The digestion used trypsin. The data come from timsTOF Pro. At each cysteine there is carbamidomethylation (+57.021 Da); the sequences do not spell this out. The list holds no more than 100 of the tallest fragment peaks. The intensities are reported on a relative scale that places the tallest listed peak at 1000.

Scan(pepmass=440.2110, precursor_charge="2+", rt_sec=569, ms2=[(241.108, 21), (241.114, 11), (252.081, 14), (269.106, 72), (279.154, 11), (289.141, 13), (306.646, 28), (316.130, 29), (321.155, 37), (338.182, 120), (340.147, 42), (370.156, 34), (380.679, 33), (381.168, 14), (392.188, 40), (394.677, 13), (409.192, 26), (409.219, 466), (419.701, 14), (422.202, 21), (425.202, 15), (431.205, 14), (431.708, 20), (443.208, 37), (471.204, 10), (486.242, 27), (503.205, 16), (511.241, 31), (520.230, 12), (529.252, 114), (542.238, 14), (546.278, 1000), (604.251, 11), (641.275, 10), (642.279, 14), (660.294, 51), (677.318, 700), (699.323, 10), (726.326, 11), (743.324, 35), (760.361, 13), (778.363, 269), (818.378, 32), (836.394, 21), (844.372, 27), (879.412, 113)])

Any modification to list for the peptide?
No reportable modification.

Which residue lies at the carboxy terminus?
Arginine, R.

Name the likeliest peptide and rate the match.
TTMHAYR - 99%

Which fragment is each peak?
338.182 -> y(2); 409.219 -> y(3); 546.278 -> y(4); 677.318 -> y(5); 778.363 -> y(6); 471.204 -> b(4); 542.238 -> b(5); 321.155 -> y(2)-NH3; 392.188 -> y(3)-NH3; 529.252 -> y(4)-NH3; 660.294 -> y(5)-NH3; 760.361 -> y(6)-H2O; 380.679 -> y(6)-H2O++; 316.130 -> b(3)-H2O; 443.208 -> a(4); 431.205 -> parent-H2O++; 879.412 -> parent; 241.114 -> internal-MH-CO; 269.106 -> internal-MH; 370.156 -> internal-TMH; 503.205 -> internal-MHAY

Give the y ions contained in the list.
y2, y3, y4, y5 and y6.

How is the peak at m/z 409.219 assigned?
It is y(3) at m/z 409.219: the last 3 residues (AYR), charge 1+.